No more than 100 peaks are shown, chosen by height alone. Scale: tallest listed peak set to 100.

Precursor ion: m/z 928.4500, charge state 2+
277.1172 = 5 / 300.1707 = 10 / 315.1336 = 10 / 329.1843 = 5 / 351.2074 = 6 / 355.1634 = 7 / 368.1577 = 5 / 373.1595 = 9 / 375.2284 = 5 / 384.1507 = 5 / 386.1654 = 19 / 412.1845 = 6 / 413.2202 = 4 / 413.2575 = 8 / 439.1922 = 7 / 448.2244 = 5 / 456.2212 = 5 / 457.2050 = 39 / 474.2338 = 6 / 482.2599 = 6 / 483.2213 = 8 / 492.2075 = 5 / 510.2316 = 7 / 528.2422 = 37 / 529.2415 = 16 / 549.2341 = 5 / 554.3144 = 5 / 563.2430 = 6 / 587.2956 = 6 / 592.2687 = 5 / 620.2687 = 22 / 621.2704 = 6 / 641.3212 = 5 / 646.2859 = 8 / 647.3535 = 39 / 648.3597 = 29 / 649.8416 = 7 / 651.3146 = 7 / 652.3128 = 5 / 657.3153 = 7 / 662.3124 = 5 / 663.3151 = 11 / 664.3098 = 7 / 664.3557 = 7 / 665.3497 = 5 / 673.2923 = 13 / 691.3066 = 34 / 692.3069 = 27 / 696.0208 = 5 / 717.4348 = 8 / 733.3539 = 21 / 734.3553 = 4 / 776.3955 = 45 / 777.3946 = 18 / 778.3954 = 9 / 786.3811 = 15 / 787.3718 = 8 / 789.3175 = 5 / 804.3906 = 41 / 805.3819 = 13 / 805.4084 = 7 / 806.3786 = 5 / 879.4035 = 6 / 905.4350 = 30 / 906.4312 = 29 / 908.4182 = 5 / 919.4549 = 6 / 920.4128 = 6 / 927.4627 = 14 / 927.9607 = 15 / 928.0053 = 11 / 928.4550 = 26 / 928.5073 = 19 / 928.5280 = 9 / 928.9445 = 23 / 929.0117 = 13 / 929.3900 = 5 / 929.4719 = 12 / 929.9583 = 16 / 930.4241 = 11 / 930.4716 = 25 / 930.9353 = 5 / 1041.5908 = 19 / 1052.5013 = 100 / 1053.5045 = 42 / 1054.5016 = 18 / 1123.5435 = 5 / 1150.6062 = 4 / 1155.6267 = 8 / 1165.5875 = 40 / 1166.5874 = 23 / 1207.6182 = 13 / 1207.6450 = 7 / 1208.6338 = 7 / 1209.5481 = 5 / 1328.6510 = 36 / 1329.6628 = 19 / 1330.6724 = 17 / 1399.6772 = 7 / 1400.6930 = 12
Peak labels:
internal FE: 277.1172
b5-H2O+: 368.1577
b5+: 386.1654
b6-H2O+: 439.1922
b6+: 457.2050
b7-H2O+: 510.2316
b7+: 528.2422
b7+ isotope: 529.2415
y5+: 647.3535
y5+ isotope: 648.3597
b8-H2O+: 673.2923
b8+: 691.3066
b8+ isotope: 692.3069
y6+: 776.3955
y6+ isotope: 777.3946
y6+ 2nd isotope: 778.3954
b9-H2O+: 786.3811
b9+: 804.3906
y7+: 905.4350
y7+ isotope: 906.4312
precursor-H2O++: 919.4549
y8+: 1052.5013
y8+ isotope: 1053.5045
y8+ 2nd isotope: 1054.5016
y9+: 1165.5875
y9+ isotope: 1166.5874
b12+: 1209.5481
y10+: 1328.6510
y10+ isotope: 1329.6628
y10+ 2nd isotope: 1330.6724
y11+: 1399.6772
Assignment: AAGADAAYIFEEPFDIR [confident]
Mods: none; Elemental formula: C85H122N20O27; Theoretical neutral mass: 1854.8788 Da; Mass error: +3.6 ppm; Matched intensity: 56%; Backbone bonds with an ion: 8 of 16; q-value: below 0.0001; From protein: ATP-dependent 6-phosphofructokinase, platelet type (PFKP, Q01813); Protein positions: 597-613; Organism: Homo sapiens; Termini: one end was not made by the enzyme; Residues whose order the peaks leave open: A1-D5, P13-R17

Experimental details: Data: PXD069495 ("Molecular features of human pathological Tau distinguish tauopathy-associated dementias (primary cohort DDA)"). The sample under study is from Homo sapiens. Sample details: material: cerebral cortex; clinical group: chronic traumatic encephalopathy; extract: sarkosyl-insoluble fraction. Peptides were produced with trypsin as the protease. Acquisition was done on timsTOF Pro.